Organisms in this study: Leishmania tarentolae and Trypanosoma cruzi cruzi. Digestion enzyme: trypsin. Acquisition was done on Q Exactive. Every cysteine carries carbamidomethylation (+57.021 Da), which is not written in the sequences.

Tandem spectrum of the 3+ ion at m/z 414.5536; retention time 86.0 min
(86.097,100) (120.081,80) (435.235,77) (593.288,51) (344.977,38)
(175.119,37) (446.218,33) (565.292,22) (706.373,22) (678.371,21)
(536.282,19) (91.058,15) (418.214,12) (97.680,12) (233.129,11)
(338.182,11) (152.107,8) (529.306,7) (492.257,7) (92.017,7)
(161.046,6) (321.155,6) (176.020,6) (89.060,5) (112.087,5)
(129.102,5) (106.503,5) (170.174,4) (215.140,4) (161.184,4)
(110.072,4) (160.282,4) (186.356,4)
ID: RMTGFLTPYR
Confidence in the match: 99%
PTMs: none; Precursor error: +0.2 ppm; Intensity explained: 75%; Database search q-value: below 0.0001; From protein: Uncharacterized protein (LtaPh_3535400, A0A640KU25); Protein positions: 27-36; Observed mass: 1240.639 Da
Matched peaks: 86.097 immonium L/I, 112.087 immonium R-NH3, 120.081 immonium F, 175.119 y_1, 215.140 int. LT, 321.155 y_2-NH3, 338.182 y_2, 435.235 y_3, 446.218 b_4, 536.282 y_4, 565.292 a_5, 593.288 b_5, 678.371 a_6, 706.373 b_6